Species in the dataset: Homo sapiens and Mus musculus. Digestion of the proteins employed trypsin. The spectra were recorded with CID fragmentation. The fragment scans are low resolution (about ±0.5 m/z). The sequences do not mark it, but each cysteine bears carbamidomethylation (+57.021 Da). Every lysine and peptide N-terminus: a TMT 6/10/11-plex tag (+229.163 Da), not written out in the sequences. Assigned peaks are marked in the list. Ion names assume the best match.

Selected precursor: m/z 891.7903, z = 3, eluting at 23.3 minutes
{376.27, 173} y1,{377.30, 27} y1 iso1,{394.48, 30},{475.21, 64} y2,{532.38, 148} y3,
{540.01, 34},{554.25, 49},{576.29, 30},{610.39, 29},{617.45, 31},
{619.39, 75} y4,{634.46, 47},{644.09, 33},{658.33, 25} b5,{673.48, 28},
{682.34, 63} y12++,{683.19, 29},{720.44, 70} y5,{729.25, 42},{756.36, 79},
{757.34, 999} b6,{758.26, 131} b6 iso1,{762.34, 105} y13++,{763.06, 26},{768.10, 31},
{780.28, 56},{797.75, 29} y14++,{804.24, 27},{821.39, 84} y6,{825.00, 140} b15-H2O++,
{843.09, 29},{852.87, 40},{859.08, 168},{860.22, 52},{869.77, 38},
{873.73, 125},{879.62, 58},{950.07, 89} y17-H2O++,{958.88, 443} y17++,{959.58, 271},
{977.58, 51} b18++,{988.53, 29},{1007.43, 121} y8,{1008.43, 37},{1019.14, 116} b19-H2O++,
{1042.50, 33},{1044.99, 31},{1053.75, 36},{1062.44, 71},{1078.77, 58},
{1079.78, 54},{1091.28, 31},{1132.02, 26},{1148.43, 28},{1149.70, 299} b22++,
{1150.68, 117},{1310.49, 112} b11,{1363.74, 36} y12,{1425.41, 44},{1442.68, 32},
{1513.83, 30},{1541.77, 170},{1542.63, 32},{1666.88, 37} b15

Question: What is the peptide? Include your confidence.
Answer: GEQGGVPPQACPSTAGETTSGVK
Confidence: almost certain

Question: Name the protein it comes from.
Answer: Translation initiation factor eIF2B subunit delta (Eif2b4, Q61749, Mus musculus), residues 120 to 142.

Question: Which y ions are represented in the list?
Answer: y1, y2, y3, y4, y5, y6, y8, y12, y13, y14 and y17.

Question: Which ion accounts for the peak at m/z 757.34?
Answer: Peak m/z 757.34 -> b6: the first 6 residues (GEQGGV), charge 1+.